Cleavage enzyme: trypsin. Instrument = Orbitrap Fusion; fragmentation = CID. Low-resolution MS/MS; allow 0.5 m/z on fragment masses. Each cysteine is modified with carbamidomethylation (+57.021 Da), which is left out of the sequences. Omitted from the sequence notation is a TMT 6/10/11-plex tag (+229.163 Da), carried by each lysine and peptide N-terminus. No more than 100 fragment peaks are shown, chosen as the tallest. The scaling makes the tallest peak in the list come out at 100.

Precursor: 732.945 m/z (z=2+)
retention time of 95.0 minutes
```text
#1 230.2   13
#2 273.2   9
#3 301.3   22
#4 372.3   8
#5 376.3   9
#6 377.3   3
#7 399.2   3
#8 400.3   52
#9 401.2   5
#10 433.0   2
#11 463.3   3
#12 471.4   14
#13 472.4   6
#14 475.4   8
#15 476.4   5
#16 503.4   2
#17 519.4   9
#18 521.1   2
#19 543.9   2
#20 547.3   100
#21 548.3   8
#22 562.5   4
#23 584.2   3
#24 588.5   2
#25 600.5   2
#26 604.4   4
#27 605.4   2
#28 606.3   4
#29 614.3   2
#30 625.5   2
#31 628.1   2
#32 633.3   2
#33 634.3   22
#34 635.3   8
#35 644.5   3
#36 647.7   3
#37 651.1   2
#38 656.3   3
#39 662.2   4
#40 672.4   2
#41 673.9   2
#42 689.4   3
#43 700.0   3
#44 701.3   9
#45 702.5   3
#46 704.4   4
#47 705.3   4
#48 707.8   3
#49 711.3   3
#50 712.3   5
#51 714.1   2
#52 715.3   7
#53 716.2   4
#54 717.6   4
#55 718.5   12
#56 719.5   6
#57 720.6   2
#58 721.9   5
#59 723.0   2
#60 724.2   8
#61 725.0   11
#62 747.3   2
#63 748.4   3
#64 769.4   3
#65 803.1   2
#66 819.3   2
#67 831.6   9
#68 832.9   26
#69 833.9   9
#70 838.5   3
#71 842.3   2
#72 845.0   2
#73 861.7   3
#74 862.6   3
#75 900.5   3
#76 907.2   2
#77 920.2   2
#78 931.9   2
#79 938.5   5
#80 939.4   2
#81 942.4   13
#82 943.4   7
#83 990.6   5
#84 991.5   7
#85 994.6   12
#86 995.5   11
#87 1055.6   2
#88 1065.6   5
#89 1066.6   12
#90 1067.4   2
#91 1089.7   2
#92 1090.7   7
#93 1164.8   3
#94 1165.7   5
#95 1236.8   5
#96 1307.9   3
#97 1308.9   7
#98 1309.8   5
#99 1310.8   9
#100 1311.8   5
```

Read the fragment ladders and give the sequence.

A precursor at m/z 732.945 with charge 2+ means a neutral mass of 1463.875 Da.

The y series goes from the C-terminus, and its starting value is water plus a proton (19.018):
y1 376.3: +357.3 = K(+229.16)
y2 475.4: +99.1 = V
y3 604.4: +129.0 = E
y4 718.5: +114.1 = N
y5 831.6: +113.1 = L/I
y6 994.6: +163.0 = Y
y7 1065.6: +71.0 = A
y8 1164.8: +99.2 = V
Between the last y ion and the whole peptide (MH+): 300.1 = A with the terminal +229.16

b series, read from the N-terminus, starting from a proton (1.007):
b1 301.3: +300.3 = A with the terminal +229.16
b2 400.3: +99.0 = V
b3 471.4: +71.1 = A
b4 634.3: +162.9 = Y
b6 861.7: +227.4 = tentatively A + R, or L/I + N, or Q + V, order unknown
b7 990.6: +128.9 = E
b8 1089.7: +99.1 = V
Mass difference, last b ion to MH+ minus H2O: 357.2 = K(+229.16)

The spectrum is assigned to AVAYLNEVK, calculated mass 1463.875 Da. Note that the steps do not separate L from I.

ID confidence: 99%
Annotation: 273.2 -> a1; 301.3 -> b1; 372.3 -> a2; 376.3 -> y1; 377.3 -> y1 iso1; 400.3 -> b2; 401.2 -> b2 iso1; 471.4 -> b3; 472.4 -> b3 iso1; 475.4 -> y2; 604.4 -> y3; 634.3 -> b4; 635.3 -> b4 iso1; 718.5 -> y4; 724.2 -> precursor-H2O 2+; 831.6 -> y5; 861.7 -> b6; 990.6 -> b7; 994.6 -> y6; 1065.6 -> y7; 1089.7 -> b8; 1164.8 -> y8